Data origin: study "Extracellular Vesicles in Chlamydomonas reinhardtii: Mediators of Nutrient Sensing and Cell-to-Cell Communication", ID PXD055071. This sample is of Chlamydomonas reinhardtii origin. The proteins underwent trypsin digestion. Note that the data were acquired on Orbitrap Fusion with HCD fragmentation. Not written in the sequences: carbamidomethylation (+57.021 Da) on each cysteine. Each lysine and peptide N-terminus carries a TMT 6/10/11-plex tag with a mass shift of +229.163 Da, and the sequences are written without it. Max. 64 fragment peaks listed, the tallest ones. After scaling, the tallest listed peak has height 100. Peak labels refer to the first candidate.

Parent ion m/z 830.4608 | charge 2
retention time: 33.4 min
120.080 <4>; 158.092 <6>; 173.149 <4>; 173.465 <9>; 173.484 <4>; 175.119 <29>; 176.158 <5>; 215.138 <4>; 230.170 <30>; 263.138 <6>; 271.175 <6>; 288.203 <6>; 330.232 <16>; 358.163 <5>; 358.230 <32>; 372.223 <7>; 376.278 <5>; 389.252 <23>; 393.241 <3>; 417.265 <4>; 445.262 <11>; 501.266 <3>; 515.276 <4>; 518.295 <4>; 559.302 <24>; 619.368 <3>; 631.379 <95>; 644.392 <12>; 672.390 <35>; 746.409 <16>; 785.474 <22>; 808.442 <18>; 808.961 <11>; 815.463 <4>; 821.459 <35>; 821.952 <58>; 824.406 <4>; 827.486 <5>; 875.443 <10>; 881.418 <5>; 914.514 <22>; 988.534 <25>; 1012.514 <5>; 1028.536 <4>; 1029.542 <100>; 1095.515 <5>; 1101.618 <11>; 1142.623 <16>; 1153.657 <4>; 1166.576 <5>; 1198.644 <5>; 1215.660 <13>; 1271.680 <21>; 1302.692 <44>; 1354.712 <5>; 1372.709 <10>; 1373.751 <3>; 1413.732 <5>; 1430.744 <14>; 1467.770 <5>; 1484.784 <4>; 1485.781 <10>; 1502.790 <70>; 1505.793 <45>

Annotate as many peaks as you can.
[(175.119, "y1"), (288.203, "y2"), (389.252, "y3"), (518.295, "y4"), (631.379, "y5"), (746.409, "y6"), (875.443, "y7"), (988.534, "y8"), (1101.618, "y9"), (1215.660, "y10"), (1302.692, "y11"), (358.230, "b1"), (445.262, "b2"), (559.302, "b3"), (672.390, "b4"), (785.474, "b5"), (914.514, "b6"), (1029.542, "b7"), (1142.623, "b8"), (1271.680, "b9"), (1372.709, "b10"), (158.092, "y1-NH3"), (271.175, "y2-NH3"), (372.223, "y3-NH3"), (501.266, "y4-NH3"), (1198.644, "y10-NH3"), (1012.514, "b7-NH3"), (1354.712, "b10-H2O"), (330.232, "a1"), (417.265, "a2"), (644.392, "a4"), (821.459, "parent-H2O²⁺"), (821.952, "parent-NH3²⁺"), (215.138, "internal-TL"), (358.163, "internal-LED"), (230.170, "tag ion")]

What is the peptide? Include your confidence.
* QSNILEDLETLR 99%

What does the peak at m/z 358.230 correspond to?
The peak at m/z 358.230 is the ion b1, which here means the first residue (Q), charge 1+.

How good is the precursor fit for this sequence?
From the calculated m/z, 830.4594, an error of +1.7 ppm follows.